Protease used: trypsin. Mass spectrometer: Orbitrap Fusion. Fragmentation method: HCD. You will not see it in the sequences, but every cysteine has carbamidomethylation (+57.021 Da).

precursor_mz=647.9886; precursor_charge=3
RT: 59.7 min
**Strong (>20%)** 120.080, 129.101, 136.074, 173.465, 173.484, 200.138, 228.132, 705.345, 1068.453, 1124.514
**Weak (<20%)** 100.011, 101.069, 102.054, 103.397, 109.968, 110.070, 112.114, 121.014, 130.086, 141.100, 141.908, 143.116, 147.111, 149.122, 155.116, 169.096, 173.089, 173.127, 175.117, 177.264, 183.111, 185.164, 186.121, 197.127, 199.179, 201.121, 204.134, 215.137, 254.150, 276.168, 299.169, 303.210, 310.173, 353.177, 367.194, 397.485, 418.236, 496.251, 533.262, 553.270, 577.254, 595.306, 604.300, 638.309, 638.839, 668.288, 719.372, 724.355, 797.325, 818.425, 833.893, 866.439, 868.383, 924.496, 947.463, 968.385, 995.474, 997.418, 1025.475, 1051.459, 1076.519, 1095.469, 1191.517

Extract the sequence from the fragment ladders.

For precursor m/z 647.9886 and charge 3+: neutral mass 1940.944 Da.

y series, C-terminal end first, starting from the mass of water plus a proton (19.018):
y1 147.111: +128.093 = K
y2 303.210: +156.099 = R
y3 418.236: +115.026 = D
y4 533.262: +115.026 = D
y5 604.300: +71.038 = A
y6 705.345: +101.045 = T
y7 818.425: +113.080 = L/I
y8 947.463: +129.038 = E
y9 1076.519: +129.056 = E
MH+ exceeds the last y ion by 865.43, corresponding to a gap that this step does not resolve

b ladder from the N-terminus, baseline proton = 1.007:
b2 276.168: +275.161 = a mass that would fit F + K
b? 719.372: +443.204 = a gap that this step does not resolve
b? 866.439: +147.067 = F
b? 995.474: +129.035 = E
b? 1124.514: +129.040 = E

What the steps support is <275.161><443.204>FEELTADDRK; they leave the rest open. L is written for L/I.

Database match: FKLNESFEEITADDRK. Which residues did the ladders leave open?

The gap of 275.161 is FK, calculated 275.163.
The gap of 443.204 is LNES, calculated 443.202.
The peptide's calculated mass is 1940.948 Da.

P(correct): 99%
Peaks accounted for: 102.054 [immonium E], 120.080 [immonium F], 129.101 [y1-H2O], 130.086 [y1-NH3], 147.111 [y1], 186.121 [b3-H2O^2], 276.168 [b2], 303.210 [y2], 353.177 [y6^2], 418.236 [y3], 533.262 [y4], 604.300 [y5], 705.345 [y6], 719.372 [b6], 818.425 [y7], 833.893 [y14^2], 866.439 [b7], 947.463 [y8], 995.474 [b8], 1076.519 [y9], 1124.514 [b9]